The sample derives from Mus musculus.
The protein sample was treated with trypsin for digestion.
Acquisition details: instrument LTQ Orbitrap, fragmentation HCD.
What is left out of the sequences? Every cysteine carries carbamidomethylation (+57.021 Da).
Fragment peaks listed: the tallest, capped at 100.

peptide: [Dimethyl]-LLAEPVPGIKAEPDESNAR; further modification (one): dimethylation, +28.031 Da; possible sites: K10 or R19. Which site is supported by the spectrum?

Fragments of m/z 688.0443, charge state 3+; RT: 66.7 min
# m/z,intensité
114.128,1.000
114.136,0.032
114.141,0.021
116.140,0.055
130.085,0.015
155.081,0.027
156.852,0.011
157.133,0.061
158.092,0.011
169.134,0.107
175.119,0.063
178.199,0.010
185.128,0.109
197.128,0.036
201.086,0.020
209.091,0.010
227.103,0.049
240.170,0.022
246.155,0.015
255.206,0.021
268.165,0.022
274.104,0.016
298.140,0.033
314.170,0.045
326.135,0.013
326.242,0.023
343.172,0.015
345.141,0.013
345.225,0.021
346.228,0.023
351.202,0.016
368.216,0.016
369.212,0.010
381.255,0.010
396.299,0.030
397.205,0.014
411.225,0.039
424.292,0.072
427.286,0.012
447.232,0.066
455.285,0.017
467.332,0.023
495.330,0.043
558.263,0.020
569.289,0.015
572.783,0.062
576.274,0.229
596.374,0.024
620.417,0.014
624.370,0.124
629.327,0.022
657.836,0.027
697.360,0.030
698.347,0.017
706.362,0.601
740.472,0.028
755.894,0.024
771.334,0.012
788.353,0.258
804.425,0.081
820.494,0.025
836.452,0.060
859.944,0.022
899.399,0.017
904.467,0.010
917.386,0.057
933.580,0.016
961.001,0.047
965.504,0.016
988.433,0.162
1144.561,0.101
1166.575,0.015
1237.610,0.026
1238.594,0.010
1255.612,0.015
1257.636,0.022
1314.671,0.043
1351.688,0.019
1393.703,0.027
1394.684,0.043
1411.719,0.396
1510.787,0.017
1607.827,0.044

The site is K10, and the peptide is written [Dimethyl]-LLAEPVPGIK[Dimethyl]AEPDESNAR. The site that agrees with y5 at 576.274, y7 at 788.353 and y9 at 988.433 is K10 and not R19.

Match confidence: 0.90
Annotation: 114.13 (a1) | 155.08 (internal PG) | 157.13 (internal LA-CO) | 158.09 (y1-NH3) | 169.13 (internal PV-CO) | 175.12 (y1) | 185.13 (internal LA) | 197.13 (internal PV) | 201.09 (internal AE) | 209.09 (internal EP-H2O) | 227.10 (internal EP) | 246.16 (y2) | 255.21 (b2) | 268.17 (internal PGI) | 298.14 (internal AEP) | 314.17 (internal LAE) | 326.24 (b3) | 343.17 (y3-NH3) | 351.20 (internal PVPG) | 397.21 (internal AEPV) | 411.23 (internal LAEP) | 424.29 (internal PGIK[Dimethyl]) | 447.23 (y4) | 455.29 (b4) | 495.33 (internal PGIK[Dimethyl]A) | 558.26 (y5-H2O) | 572.78 (y10++) | 576.27 (y5) | 620.42 (internal PVPGIK[Dimethyl]) | 624.37 (internal PGIK[Dimethyl]AE) | 629.33 (y11++) | 657.84 (y12++) | 697.36 (y13-H2O++) | 706.36 (y13++) | 755.89 (y14++) | 771.33 (y7-NH3) | 788.35 (y7) | 804.43 (y15++) | 859.94 (y16-H2O++) | 899.40 (y8-H2O) | 904.47 (y17++) | 917.39 (y8) | 961.00 (y18++) | 988.43 (y9) | 1144.56 (y10) | 1257.64 (y11) | 1314.67 (y12) | 1393.70 (y13-H2O) | 1394.68 (y13-NH3) | 1411.72 (y13) | 1510.79 (y14) | 1607.83 (y15)